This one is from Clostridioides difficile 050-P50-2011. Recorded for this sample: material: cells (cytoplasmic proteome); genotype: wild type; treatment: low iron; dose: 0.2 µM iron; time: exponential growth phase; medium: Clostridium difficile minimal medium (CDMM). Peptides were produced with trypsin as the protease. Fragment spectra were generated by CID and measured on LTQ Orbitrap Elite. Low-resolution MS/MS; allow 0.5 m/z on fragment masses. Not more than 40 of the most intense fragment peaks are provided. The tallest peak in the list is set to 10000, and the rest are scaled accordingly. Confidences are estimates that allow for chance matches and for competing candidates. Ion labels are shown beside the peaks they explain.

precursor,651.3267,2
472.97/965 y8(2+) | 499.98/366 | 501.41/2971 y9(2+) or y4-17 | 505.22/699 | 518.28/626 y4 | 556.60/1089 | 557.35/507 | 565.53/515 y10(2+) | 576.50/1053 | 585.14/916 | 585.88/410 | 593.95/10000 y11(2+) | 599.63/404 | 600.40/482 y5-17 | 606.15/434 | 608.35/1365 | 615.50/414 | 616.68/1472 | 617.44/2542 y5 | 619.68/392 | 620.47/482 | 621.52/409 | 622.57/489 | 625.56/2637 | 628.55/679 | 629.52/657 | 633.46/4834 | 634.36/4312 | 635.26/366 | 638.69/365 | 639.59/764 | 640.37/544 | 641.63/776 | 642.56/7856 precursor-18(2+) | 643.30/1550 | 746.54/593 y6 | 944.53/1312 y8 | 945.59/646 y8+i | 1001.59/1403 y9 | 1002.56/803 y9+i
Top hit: N[Deamidated]GQGPTEVNKTR (highly likely)
PTMs: deamidation on N1
Molecular formula: C52H88N18O21
Calculated monoisotopic mass: 1300.6371 Da
Precursor mass error: +1.3 ppm
Bonds covered: 7 of 11
Measured neutral mass: 1300.639 Da
Residues the ladder does not order: P5-T6, N9-R12